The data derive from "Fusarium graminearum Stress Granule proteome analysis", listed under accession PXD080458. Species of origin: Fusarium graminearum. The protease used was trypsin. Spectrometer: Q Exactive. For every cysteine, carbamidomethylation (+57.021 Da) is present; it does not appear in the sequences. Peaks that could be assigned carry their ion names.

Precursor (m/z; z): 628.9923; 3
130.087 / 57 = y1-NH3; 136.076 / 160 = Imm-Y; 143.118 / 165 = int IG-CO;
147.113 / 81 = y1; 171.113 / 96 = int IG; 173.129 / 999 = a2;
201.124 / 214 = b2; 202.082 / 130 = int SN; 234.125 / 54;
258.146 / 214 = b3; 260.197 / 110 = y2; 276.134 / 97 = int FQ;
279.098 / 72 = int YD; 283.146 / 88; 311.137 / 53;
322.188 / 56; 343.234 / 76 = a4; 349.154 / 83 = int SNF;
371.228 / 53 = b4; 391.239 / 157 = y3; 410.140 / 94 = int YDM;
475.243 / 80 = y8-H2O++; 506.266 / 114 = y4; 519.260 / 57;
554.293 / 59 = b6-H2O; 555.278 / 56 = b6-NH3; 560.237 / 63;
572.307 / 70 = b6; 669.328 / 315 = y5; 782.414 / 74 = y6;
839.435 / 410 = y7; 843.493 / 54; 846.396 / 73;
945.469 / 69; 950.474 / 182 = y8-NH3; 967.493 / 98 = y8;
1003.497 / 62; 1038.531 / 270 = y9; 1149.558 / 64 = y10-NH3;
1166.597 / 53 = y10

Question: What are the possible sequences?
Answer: SIGISNFQAQGIYDMLK
Probability correct: 90%

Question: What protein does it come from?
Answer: NADP-dependent oxidoreductase domain-containing protein (FUG_LOCUS289752, A0A2H3GEX1, Gibberella zeae), residues 164 to 180.

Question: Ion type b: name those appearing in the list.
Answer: b2, b3, b4 and b6.

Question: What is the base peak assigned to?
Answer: m/z 173.129 is assigned as a2, that is, the first 2 residues (SI), charge 1+, minus CO.